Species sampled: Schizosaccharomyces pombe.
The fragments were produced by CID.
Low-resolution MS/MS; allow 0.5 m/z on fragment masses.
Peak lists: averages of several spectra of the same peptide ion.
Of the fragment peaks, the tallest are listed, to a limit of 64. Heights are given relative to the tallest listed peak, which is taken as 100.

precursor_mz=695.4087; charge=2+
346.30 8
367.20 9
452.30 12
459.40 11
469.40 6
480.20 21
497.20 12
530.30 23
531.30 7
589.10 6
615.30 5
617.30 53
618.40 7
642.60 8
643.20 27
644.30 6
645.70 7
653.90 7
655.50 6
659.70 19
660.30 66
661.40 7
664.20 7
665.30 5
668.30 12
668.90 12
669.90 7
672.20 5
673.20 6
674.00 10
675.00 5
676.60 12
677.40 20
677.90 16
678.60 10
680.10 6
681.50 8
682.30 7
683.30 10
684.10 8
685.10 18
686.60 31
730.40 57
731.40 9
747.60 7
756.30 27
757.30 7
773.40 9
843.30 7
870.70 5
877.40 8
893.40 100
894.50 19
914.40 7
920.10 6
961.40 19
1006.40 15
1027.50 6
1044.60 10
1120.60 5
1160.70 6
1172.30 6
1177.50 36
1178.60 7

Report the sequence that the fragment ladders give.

A neutral mass of 1388.803 Da follows from the precursor at m/z 695.4087 with charge 2+.

y ions read from the C-terminal end; the starting point is water plus a proton (19.018):
y 459.40: +440.38 = a stretch that the mass alone does not identify
y 530.30: +70.90 = A
y 617.30: +87.00 = S
y 730.40: +113.10 = L/I
y 893.40: +163.00 = Y
y 1006.40: +113.00 = L/I
y 1120.60: +114.20 = N
y 1177.50: +56.90 = G
Remainder from the last y ion to MH+: 212.31 = possibly D + P, or L/I + V (order not shown)

b ladder (N-terminus first), start = proton (1.007):
b 497.20: +496.19 = a stretch that the mass alone does not identify
b 660.30: +163.10 = Y
b 773.40: +113.10 = L/I
b 1044.60: +271.20 = possibly D + R (order not shown)
Mass difference, last b ion to MH+ minus H2O: 327.20 = a stretch that the mass alone does not identify

Across the two ladders, b 1044.60 to the complement of y 459.40: 113.18 = L/I

Putting the steps together: <212.31>GNLYLSAL<327.20>. This is not a full sequence. I and L are not distinguished.

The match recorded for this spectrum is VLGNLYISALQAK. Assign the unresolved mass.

VL weighs 212.152, for the gap of 212.31.
QAK weighs 327.191, for the gap of 327.20.
Whole peptide: calculated 1388.803 Da, measured 1388.803.

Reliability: 0.99
Annotated peaks:
| m/z | ion |
|---|---|
| 893.40 | y8+ |
| 660.30 | b6+ |
| 730.40 | y7+ |
| 617.30 | y6+ |
| 1177.50 | y11+ |
| 686.60 | precursor-H2O++ |
| 643.20 | b6-NH3+ |
| 756.30 | b7-NH3+ |
| 530.30 | y5+ |
| 480.20 | b5-NH3+ |
| 894.50 | y8+ M+1 |
| 1006.40 | y9+ |
| 497.20 | b5+ |
| 459.40 | y4+ |
| 1044.60 | b10+ |
| 367.20 | b4-NH3+ |
| 731.40 | y7+ M+1 |
| 773.40 | b7+ |
| 618.40 | y6+ M+1 |
| 1178.60 | y11+ M+1 |
| 531.30 | y5+ M+1 |
| 914.40 | b9-NH3+ |
| 757.30 | b7-NH3+ M+1 |
| 843.30 | b8-NH3+ |
| 661.40 | b6+ M+1 |
| 644.30 | b6-NH3+ M+1 |
| 1027.50 | b10-NH3+ |
| 1120.60 | y10+ |